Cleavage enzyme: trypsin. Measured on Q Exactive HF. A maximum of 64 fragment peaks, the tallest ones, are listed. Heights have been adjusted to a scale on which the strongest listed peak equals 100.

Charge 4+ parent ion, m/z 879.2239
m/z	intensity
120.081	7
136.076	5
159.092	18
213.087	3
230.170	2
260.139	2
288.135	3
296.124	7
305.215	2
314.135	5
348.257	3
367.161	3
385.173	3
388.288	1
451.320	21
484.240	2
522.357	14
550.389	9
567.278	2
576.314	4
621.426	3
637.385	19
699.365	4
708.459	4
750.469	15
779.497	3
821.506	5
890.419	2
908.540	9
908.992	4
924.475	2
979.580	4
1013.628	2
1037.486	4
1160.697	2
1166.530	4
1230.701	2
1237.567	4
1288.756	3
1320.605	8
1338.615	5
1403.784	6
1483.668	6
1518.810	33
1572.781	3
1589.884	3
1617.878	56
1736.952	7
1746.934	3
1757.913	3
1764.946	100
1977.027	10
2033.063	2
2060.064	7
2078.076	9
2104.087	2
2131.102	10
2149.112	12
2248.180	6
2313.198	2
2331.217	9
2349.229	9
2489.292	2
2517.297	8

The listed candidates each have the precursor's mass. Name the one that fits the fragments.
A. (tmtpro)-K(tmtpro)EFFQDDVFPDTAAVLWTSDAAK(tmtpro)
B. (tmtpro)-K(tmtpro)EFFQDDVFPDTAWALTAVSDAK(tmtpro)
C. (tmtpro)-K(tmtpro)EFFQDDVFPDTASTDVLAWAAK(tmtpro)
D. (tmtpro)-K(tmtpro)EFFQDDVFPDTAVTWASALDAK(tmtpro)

Best fit: D

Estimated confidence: 99%
Interpreted peaks: 120.081: immonium F; 159.092: immonium W; 213.087: PD internal; 260.139: TW-CO internal; 288.135: TW internal; 296.124: PDT-H2O internal; 305.215: whole tag; 314.135: PDT internal; 385.173: PDTA internal; 451.320: y1; 484.240: PDTAV internal; 522.357: y2; 637.385: y3; 750.469: y4; 821.506: y5; 908.540: y6; 979.580: y7; 1013.628: b3; 1160.697: b4; 1288.756: b5; 1403.784: b6; 1518.810: b7; 1589.884: a8; 1617.878: b8; 1736.952: a9; 1746.934: b9-H2O; 1764.946: b9; 1977.027: b11; 2060.064: b12-H2O; 2078.076: b12; 2131.102: b13-H2O; 2149.112: b13; 2248.180: b14; 2331.217: b15-H2O; 2349.229: b15; 2517.297: b16-H2O